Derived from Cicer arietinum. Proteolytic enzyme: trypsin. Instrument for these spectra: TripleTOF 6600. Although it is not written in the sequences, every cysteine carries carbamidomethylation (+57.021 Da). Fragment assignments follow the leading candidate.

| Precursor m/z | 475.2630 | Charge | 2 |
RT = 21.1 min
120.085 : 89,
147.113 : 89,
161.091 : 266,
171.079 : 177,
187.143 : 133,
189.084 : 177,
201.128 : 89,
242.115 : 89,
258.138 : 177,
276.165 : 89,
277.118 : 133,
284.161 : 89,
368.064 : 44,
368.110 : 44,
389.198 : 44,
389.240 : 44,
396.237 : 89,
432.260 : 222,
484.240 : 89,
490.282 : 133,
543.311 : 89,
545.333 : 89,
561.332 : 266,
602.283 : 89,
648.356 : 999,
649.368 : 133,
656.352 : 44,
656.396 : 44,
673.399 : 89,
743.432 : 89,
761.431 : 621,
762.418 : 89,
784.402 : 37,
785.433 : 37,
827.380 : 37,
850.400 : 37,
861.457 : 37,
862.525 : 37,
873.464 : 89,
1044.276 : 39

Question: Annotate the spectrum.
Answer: {"147.11": "y1", "389.24": "y3", "490.28": "y4", "561.33": "y5", "648.36": "y6", "761.43": "y7", "189.08": "b2", "389.20": "b4", "258.14": "y2-H2O", "543.31": "y5-H2O", "743.43": "y7-H2O", "171.08": "b2-H2O", "284.16": "b3-H2O", "656.35": "b7-H2O", "161.09": "a2"}

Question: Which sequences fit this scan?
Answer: STLSATLEK 99%

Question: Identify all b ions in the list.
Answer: b2 and b4.